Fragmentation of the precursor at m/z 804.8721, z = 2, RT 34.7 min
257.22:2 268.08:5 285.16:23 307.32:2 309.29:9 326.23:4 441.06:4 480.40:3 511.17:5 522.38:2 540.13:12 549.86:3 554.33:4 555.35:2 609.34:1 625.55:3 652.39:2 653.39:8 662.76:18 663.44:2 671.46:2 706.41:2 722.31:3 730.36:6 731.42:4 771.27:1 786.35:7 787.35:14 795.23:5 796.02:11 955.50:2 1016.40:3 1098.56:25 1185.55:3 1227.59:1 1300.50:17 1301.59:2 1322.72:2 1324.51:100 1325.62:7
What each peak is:
- y_2 +QR[+6.0201], 309.29
- y_9, 1098.56
- y_9++, 549.86
- y_11 +PE, 1324.51
- y_11++, 662.76
- b_2 +FH, 285.16
- b_4 +PE, 511.17
- b_6 +PY, 771.27
- b_10, 1185.55
- b_11 +D, 1300.50
- a_2, 257.22
- p-H2O++, 796.02
- b_11 isotope, 1301.59
- y_11 isotope, 1325.62
Proposed sequence: FHPEPYGLEDDQR[+6.0201] [99%]
PTMs: a heavy SILAC label on R13; Molecular formula: C65[13C]6H99N19O24; Calculated monoisotopic mass: 1607.7312 Da; Mass error: -0.9 ppm; Intensity explained: 69%; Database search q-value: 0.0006; Precursor neutral mass: 1607.730 Da; Residues whose order the peaks leave open: F1-H2, P3-E4, P5-Y6, G7-D10, Q12-R13

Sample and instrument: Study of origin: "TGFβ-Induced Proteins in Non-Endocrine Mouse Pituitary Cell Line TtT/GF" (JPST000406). The sample was prepared from Mus musculus. Sample details: strain: TtT/GF; material: cultured cells; silac mix: vehicle (light) and SB431542 TGFβ receptor I inhibitor (heavy); fraction: fraction 3. Enzymatic digestion was performed using trypsin. The instrument used was LTQ Orbitrap. Fragment masses are of low resolution, good to about 0.5 m/z.